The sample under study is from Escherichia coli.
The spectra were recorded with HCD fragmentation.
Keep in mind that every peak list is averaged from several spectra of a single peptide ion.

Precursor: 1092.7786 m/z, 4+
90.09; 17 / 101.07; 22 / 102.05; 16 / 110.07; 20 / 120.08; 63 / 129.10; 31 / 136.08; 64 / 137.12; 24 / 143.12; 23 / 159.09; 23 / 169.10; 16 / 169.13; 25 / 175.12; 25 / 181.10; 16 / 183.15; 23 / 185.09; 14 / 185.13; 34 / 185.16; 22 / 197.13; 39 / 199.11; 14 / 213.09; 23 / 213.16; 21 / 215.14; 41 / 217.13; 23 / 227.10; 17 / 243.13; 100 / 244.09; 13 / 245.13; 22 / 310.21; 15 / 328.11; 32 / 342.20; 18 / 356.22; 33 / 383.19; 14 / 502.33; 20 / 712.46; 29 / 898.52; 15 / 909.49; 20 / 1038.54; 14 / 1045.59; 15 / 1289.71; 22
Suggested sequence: AWRLPLGDEYQEQLESNFADMANIGGRPGGAITAGC(cam)FLSR
Confidence: uncertain
Assigned peaks:
| m/z | ion |
|---|---|
| 175.12 | y1 |
| 909.49 | b8 |
| 1038.54 | b9 |
| 245.13 | y2-17 |
| 199.11 | b3-17^2+ |
| 383.19 | internal PLGD |
| 101.07 | imm. Q |
| 102.05 | imm. E |
| 120.08 | imm. F |
| 136.08 | imm. Y |
| 159.09 | imm. W |